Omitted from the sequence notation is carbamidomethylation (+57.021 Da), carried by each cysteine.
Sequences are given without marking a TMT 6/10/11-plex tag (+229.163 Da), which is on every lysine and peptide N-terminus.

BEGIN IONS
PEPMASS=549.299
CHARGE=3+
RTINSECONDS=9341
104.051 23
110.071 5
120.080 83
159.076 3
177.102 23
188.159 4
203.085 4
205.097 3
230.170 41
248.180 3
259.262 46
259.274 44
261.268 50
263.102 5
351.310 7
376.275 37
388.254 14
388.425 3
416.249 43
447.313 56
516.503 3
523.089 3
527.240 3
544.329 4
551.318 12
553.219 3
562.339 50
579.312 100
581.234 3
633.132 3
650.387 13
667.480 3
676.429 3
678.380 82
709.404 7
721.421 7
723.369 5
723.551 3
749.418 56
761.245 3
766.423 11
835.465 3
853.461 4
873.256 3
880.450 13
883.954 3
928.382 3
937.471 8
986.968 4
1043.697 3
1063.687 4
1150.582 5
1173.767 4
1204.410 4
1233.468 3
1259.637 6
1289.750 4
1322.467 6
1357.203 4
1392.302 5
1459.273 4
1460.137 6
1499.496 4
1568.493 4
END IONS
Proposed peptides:
* WYVAMGFDAK: 99%
PTMs: only the fixed ones; Bond coverage: 9 of 9; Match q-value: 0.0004; From protein: Uncharacterized protein (MGAL_10B015329, A0A8B6FEK6); Residues: 46-55; Species: Mytilus galloprovincialis; Measured neutral mass: 1644.875 Da; Order not shown by the fragments: none
Labelled peaks: 104.05 imm(M), 120.08 imm(F), 177.10 GF-CO internal, 203.09 AM internal, 205.10 GF internal, 230.17 cleaved tag, 263.10 FD internal, 376.28 y1+, 388.25 a1+, 416.25 b1+, 447.31 y2+, 544.33 y3-H2O+, 551.32 a2+, 562.34 y3+, 579.31 b2+, 650.39 a3+, 678.38 b3+, 709.40 y4+, 721.42 a4+, 749.42 b4+, 766.42 y5+, 880.45 b5+, 937.47 b6+

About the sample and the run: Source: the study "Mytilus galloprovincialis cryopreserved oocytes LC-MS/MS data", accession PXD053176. The sample was obtained from Mytilus galloprovincialis. Sample conditions: material: oocytes; multiplexed conditions: seawater control, DMSO 1.5 M, ethylene glycol 1.5 M, each cryoprotectant with flash freezing or monitored slow freezing; fraction: 8. Digestion enzyme: trypsin. MS instrument: LTQ Orbitrap Elite.